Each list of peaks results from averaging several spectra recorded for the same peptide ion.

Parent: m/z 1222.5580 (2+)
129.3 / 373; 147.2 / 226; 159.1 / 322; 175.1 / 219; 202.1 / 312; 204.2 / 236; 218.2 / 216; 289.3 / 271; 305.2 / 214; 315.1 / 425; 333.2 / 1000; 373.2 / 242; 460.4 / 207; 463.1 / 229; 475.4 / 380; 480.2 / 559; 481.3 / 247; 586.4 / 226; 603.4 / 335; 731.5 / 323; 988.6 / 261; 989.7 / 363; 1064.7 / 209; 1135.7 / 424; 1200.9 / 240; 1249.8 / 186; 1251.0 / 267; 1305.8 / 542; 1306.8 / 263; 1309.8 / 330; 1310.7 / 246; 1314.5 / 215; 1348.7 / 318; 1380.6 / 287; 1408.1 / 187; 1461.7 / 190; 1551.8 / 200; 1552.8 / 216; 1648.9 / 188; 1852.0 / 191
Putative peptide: NSMFIWNGNASSFEQQQWAAK
Assignment confidence: 99%
Mods: none
Monoisotopic mass: 2443.1015 Da
Cleavages seen: 14 of 20
Order taken from the database: N1-S2, W6-N7, G8-N9, S11-F13, E14-Q15
Peak assignments:
  147.2 y1
  218.2 y2
  289.3 y3
  475.4 y4
  603.4 y5
  731.5 y6
  988.6 y8
  1309.8 y11
  1380.6 y12
  1551.8 y14
  1852.0 y16
  202.1 b2
  333.2 b3
  480.2 b4
  1064.7 b9
  129.3 y1-H2O
  586.4 y5-NH3
  1648.9 y15-NH3
  315.1 b3-H2O
  463.1 b4-NH3
  305.2 a3
  1135.7 y9 or b10
  159.1 Imm-W
  481.3 b4 13C
  1310.7 y11 13C
  1552.8 y14 13C

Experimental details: Species of origin: Zea mays. Fragmentation | HCD. Expect fragment mass errors of up to 0.5 m/z.